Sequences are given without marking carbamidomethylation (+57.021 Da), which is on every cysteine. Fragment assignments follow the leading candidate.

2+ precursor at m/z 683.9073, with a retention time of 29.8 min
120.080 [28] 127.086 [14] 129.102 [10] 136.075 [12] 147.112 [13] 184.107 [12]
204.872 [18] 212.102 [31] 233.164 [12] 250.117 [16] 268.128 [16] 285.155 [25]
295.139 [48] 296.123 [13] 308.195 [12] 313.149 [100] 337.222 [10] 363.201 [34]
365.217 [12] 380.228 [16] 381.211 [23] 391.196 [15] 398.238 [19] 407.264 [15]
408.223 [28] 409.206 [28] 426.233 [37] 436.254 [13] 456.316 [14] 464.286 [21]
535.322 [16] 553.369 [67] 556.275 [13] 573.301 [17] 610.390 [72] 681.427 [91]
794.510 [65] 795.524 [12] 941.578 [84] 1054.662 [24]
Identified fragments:
b3 313.149
y7 681.427
y9 941.578
y6 610.390
y5 553.369
y8 794.510
b3-H2O 295.139
b4 426.233
b2 212.102
imm(F) 120.080
b4-NH3 409.206
b4-H2O 408.223
a3 285.155
y10 1054.662
a4 398.238
b5 573.301
int PPLV 407.264
a1 127.086
y4 456.316
b3-NH3 296.123
b5-NH3 556.275
y1 147.112
int GPPL 365.217
int PPL 308.195
a2 184.107
y1-H2O 129.102
Call: [+26.0157]-QGTIFLAGPPLVK (prob. 90%)
PTMs: an acetaldehyde adduct on the N-terminus
Theoretical neutral mass: 1365.8020 Da
Mass error: -1.4 ppm
Cleavages seen: 9 of 12
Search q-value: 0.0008
Source protein: Methylcrotonoyl-CoA carboxylase beta chain, mitochondrial (Mccc2, Q3ULD5)
Protein's organism: Mus musculus
Observed mass: 1365.800 Da
Order not fixed by the main ion series: Q1-G2, P10-V12

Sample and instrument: The sample derives from Mus musculus. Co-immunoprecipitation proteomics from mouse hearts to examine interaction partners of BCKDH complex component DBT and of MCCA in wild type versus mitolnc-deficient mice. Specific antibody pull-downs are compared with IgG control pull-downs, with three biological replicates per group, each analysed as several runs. Peptides were generated by digestion with trypsin. Peptides were fragmented with HCD and the spectra were recorded on Q Exactive.